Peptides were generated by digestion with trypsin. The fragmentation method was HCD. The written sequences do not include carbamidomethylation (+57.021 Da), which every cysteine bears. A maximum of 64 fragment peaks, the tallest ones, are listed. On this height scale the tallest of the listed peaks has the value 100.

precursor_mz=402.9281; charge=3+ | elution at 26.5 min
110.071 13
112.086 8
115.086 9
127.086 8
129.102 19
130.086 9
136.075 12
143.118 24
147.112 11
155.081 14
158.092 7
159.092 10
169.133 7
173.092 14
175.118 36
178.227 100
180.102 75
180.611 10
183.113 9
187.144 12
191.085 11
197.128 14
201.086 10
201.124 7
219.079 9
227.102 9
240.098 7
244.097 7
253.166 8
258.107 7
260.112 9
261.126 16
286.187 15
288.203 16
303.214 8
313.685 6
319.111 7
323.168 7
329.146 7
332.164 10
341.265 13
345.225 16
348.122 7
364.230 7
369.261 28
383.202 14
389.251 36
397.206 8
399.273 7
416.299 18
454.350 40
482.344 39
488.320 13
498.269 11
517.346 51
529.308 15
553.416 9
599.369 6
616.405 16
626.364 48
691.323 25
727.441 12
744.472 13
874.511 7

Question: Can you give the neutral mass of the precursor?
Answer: The m/z less the proton mass (1.00728), all multiplied by 3, is 1205.762 Da.

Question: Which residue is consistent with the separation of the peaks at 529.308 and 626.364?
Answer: They sit 97.056 apart, and that matches proline (P) (residue mass 97.053).

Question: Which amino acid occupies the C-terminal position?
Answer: K, that is, lysine.

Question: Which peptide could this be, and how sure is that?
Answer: RVILVPERPK
Estimated confidence: high, 98%
Alternatives: none

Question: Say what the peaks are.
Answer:
| m/z | ion |
|---|---|
| 112.086 | R-NH3 immonium |
| 129.102 | y1-H2O |
| 130.086 | y1-NH3 |
| 147.112 | y1 |
| 313.685 | y5++ |
| 341.265 | a3 |
| 369.261 | b3 |
| 454.350 | a4 |
| 482.344 | b4 |
| 529.308 | y4 |
| 626.364 | y5 |